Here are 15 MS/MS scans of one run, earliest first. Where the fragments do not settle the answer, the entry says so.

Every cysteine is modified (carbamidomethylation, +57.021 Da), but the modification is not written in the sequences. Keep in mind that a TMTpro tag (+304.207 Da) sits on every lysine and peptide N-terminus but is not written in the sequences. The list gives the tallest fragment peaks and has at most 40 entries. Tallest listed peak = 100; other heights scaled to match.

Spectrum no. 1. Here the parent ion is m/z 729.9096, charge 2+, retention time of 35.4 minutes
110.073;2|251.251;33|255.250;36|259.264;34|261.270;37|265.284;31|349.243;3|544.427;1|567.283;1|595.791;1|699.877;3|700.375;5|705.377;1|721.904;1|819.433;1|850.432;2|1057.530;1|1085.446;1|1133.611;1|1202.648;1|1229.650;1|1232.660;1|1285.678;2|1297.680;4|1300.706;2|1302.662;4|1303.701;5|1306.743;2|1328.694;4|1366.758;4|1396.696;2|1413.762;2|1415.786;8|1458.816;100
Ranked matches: no confident match

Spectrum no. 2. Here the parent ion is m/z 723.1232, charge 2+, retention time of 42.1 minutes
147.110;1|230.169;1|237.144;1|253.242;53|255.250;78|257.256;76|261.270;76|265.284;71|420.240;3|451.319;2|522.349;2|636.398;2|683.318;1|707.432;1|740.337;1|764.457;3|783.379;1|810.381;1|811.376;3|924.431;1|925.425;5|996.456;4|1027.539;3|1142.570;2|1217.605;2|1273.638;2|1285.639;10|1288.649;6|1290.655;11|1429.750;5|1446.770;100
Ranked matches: no peptide assigned

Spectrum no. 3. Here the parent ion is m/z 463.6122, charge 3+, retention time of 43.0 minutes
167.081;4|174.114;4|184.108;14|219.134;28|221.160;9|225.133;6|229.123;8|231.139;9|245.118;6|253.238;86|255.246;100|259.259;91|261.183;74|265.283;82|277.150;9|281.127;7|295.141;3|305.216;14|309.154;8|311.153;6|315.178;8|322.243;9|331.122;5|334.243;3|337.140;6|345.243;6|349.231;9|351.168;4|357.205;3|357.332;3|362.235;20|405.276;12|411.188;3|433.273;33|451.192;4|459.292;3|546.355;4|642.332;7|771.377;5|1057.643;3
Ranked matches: unassigned

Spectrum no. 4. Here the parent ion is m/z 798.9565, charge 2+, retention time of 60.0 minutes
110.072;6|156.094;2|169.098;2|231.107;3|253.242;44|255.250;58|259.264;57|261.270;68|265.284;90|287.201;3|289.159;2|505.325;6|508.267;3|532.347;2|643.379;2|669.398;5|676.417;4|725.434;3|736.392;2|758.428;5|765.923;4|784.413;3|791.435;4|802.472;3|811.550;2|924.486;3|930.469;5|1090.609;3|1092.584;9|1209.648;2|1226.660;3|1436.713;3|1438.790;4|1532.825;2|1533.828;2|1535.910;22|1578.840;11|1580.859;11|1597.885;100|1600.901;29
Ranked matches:
1. TVPAESQEK: unlikely
Labelled peaks:
110.072;6 "?"|156.094;2 "?"|169.098;2 "?"|231.107;3 "?"|253.242;44 "?"|255.250;58 "?"|259.264;57 "?"|261.270;68 "?"|265.284;90 "?"|287.201;3 "?"|289.159;2 "?"|505.325;6 "b2"|508.267;3 "?"|532.347;2 "?"|643.379;2 "?"|669.398;5 "?"|676.417;4 "?"|725.434;3 "?"|736.392;2 "?"|758.428;5 "?"|765.923;4 "?"|784.413;3 "?"|791.435;4 "?"|802.472;3 "b5"|811.550;2 "?"|924.486;3 "y5"|930.469;5 "?"|1090.609;3 "?"|1092.584;9 "y7"|1209.648;2 "?"|1226.660;3 "?"|1436.713;3 "?"|1438.790;4 "?"|1532.825;2 "?"|1533.828;2 "?"|1535.910;22 "?"|1578.840;11 "?"|1580.859;11 "?"|1597.885;100 "?"|1600.901;29 "?"

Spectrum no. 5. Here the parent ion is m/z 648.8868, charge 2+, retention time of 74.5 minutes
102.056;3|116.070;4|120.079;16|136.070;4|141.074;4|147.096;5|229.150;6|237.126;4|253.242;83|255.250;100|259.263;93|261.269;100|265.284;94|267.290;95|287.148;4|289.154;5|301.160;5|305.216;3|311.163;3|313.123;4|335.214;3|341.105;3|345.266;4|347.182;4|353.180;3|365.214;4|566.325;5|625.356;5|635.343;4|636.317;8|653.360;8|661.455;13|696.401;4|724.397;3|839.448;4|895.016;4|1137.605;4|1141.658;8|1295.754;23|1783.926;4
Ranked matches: not identified

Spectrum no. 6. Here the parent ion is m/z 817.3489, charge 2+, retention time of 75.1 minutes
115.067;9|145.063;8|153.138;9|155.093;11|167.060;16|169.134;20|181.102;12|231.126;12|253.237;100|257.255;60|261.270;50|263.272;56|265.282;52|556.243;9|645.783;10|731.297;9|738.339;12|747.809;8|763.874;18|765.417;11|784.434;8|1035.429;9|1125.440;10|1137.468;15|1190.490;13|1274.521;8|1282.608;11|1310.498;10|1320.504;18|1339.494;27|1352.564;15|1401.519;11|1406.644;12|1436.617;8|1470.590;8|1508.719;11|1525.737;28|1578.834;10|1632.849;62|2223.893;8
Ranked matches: no reliable match

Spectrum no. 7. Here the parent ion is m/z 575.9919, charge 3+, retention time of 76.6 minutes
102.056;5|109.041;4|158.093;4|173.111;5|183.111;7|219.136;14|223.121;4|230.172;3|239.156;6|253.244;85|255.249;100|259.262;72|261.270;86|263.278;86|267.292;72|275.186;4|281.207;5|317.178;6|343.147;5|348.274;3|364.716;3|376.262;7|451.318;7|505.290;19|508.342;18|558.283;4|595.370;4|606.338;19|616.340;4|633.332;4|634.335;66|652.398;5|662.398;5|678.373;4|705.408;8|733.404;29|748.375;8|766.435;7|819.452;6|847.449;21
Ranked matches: no peptide assigned

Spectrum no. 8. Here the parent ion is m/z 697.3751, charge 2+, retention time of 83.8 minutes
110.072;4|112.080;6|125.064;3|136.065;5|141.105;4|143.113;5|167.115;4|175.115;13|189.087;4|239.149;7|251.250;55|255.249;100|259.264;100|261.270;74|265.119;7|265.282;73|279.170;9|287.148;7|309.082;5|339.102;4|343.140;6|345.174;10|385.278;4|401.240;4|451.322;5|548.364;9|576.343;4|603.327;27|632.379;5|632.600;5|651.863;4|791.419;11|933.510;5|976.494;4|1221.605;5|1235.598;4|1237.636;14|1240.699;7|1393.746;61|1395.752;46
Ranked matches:
1. NGVTDLSMPR: unlikely
Labelled peaks:
110.072;4 "?"|112.080;6 "?"|125.064;3 "?"|136.065;5 "?"|141.105;4 "?"|143.113;5 "?"|167.115;4 "?"|175.115;13 "?"|189.087;4 "?"|239.149;7 "?"|251.250;55 "?"|255.249;100 "?"|259.264;100 "?"|261.270;74 "?"|265.119;7 "?"|265.282;73 "?"|279.170;9 "?"|287.148;7 "?"|309.082;5 "?"|339.102;4 "?"|343.140;6 "?"|345.174;10 "?"|385.278;4 "?"|401.240;4 "?"|451.322;5 "?"|548.364;9 "?"|576.343;4 "?"|603.327;27 "y5"|632.379;5 "?"|632.600;5 "?"|651.863;4 "?"|791.419;11 "b5"|933.510;5 "?"|976.494;4 "?"|1221.605;5 "?"|1235.598;4 "?"|1237.636;14 "?"|1240.699;7 "?"|1393.746;61 "precursor"|1395.752;46 "?"

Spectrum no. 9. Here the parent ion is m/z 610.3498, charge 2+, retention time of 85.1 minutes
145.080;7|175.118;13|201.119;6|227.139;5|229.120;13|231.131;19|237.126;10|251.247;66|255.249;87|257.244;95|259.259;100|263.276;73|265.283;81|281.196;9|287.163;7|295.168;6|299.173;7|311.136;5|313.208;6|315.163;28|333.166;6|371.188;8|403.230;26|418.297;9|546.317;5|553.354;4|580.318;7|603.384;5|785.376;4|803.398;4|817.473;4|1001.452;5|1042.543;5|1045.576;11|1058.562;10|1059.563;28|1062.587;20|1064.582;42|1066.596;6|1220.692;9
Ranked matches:
1. LQGVDLDR: possible
Labelled peaks:
145.080;7 "?"|175.118;13 "y1"|201.119;6 "?"|227.139;5 "?"|229.120;13 "?"|231.131;19 "?"|237.126;10 "?"|251.247;66 "?"|255.249;87 "?"|257.244;95 "?"|259.259;100 "?"|263.276;73 "?"|265.283;81 "?"|281.196;9 "?"|287.163;7 "?"|295.168;6 "?"|299.173;7 "?"|311.136;5 "?"|313.208;6 "?"|315.163;28 "?"|333.166;6 "?"|371.188;8 "?"|403.230;26 "y3"|418.297;9 "b1"|546.317;5 "?"|553.354;4 "?"|580.318;7 "?"|603.384;5 "b3"|785.376;4 "y7-17"|803.398;4 "?"|817.473;4 "b5"|1001.452;5 "?"|1042.543;5 "?"|1045.576;11 "b7"|1058.562;10 "?"|1059.563;28 "?"|1062.587;20 "?"|1064.582;42 "?"|1066.596;6 "?"|1220.692;9 "?"

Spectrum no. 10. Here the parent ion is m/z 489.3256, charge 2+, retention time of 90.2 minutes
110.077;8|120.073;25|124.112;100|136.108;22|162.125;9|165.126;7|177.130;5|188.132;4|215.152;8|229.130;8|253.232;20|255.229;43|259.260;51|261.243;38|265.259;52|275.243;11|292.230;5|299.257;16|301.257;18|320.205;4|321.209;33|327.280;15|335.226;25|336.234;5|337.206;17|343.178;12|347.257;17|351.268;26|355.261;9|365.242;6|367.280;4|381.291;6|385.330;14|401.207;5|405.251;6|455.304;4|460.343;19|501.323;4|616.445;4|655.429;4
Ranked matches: unassigned

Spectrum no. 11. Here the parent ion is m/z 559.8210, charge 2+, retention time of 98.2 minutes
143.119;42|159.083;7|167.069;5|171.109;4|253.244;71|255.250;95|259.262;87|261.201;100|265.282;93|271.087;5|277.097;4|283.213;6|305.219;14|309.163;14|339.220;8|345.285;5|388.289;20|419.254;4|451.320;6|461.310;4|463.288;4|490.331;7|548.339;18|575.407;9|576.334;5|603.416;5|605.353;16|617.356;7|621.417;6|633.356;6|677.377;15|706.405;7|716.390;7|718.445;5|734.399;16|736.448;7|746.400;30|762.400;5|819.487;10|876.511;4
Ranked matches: no peptide assigned

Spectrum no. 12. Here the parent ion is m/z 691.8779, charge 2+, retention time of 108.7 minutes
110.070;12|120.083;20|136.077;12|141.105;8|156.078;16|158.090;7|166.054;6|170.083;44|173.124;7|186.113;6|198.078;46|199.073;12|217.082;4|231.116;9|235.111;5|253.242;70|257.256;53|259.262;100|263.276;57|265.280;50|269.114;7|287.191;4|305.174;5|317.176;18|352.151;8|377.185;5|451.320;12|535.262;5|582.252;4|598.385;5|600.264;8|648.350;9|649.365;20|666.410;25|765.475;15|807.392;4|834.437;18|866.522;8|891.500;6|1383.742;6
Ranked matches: no reliable match

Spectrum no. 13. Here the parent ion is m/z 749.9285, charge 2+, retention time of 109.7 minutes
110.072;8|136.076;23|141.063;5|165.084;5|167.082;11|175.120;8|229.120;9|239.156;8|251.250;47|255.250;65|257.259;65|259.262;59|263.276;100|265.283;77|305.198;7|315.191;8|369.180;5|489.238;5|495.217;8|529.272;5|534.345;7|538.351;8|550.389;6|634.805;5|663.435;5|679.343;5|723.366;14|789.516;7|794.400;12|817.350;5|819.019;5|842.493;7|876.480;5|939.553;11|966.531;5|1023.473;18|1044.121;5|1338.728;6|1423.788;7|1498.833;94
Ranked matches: not identified
Several fragments fit a peptide of similar m/z: MDATANDVPSPYEVK, charge 3, m/z 749.06; its peaks: y2 550.389, b4 723.366, b5 794.400, y4 842.493, y5 939.553, b7 1023.473

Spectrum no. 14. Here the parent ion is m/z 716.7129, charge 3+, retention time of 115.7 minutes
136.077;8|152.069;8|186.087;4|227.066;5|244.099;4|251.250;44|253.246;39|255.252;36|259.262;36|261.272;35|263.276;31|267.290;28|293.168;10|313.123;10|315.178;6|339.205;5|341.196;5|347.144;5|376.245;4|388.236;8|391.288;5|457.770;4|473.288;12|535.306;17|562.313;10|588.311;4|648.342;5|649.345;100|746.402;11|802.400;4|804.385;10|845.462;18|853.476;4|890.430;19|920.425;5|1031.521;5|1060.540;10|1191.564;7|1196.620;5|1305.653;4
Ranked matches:
1. TENPVIMGLSSQNGQLR: possible
Labelled peaks:
136.077;8 "?"|152.069;8 "?"|186.087;4 "?"|227.066;5 "?"|244.099;4 "?"|251.250;44 "?"|253.246;39 "?"|255.252;36 "?"|259.262;36 "?"|261.272;35 "?"|263.276;31 "?"|267.290;28 "?"|293.168;10 "?"|313.123;10 "?"|315.178;6 "?"|339.205;5 "?"|341.196;5 "?"|347.144;5 "?"|376.245;4 "?"|388.236;8 "?"|391.288;5 "?"|457.770;4 "?"|473.288;12 "y4"|535.306;17 "b2"|562.313;10 "?"|588.311;4 "?"|648.342;5 "?"|649.345;100 "b3"|746.402;11 "b4"|802.400;4 "?"|804.385;10 "?"|845.462;18 "b5"|853.476;4 "?"|890.430;19 "?"|920.425;5 "?"|1031.521;5 "?"|1060.540;10 "?"|1191.564;7 "?"|1196.620;5 "?"|1305.653;4 "?"

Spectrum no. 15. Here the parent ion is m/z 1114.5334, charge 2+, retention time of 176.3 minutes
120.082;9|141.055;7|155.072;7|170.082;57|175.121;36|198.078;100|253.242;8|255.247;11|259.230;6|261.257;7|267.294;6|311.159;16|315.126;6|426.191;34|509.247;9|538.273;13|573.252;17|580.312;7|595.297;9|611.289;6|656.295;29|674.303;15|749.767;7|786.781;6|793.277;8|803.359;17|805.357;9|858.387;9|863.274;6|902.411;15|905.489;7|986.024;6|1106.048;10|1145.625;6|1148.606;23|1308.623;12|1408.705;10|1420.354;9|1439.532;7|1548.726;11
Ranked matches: no confident match

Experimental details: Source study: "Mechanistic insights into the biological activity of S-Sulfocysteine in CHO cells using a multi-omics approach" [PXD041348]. The sample was taken from Cricetulus griseus. Sample details: run type: fraction series; strain: CHO-K1 GS; material: cells; extract: tryptic peptides, high pH reversed-phase fraction; fraction: fraction 2. The proteins had been digested by trypsin. Spectra from timsTOF Pro.